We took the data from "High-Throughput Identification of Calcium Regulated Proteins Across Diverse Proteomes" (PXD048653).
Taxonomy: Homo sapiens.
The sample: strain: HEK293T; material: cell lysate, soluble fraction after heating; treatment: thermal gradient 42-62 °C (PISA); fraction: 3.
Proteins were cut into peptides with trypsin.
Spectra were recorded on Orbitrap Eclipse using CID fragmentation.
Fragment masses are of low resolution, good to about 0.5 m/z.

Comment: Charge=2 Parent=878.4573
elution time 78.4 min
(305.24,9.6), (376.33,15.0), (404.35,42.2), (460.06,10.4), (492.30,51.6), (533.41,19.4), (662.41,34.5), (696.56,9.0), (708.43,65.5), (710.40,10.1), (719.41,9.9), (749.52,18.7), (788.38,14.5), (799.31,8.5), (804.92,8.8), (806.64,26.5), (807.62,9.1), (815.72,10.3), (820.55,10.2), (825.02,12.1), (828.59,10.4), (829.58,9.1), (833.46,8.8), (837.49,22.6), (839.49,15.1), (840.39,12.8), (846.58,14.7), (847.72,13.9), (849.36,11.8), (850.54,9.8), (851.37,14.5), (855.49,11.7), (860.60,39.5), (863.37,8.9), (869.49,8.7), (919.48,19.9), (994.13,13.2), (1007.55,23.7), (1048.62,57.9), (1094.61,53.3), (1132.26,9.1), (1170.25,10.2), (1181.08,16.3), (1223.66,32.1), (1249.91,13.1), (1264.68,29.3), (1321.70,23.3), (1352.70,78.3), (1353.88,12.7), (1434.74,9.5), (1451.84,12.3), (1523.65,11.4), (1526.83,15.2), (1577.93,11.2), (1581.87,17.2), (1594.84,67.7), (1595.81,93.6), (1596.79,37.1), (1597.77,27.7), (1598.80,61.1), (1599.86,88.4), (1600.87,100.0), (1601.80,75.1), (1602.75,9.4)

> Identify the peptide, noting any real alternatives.
[+304.2071]-VEESGLESEGIFR (confident)

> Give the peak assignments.
305.24 is y2-NH3; 376.33 is a1; 404.35 is b1; 492.30 is y4; 533.41 is b2; 662.41 is b3; 708.43 is y6; 749.52 is b4; 788.38 is b5-H2O; 837.49 is y7; 869.49 is precursor-H2O++; 919.48 is b6; 1007.55 is y9; 1048.62 is b7; 1094.61 is y10; 1223.66 is y11; 1264.68 is b9; 1321.70 is b10; 1352.70 is y12; 1353.88 is y12 iso1; 1434.74 is b11; 1581.87 is b12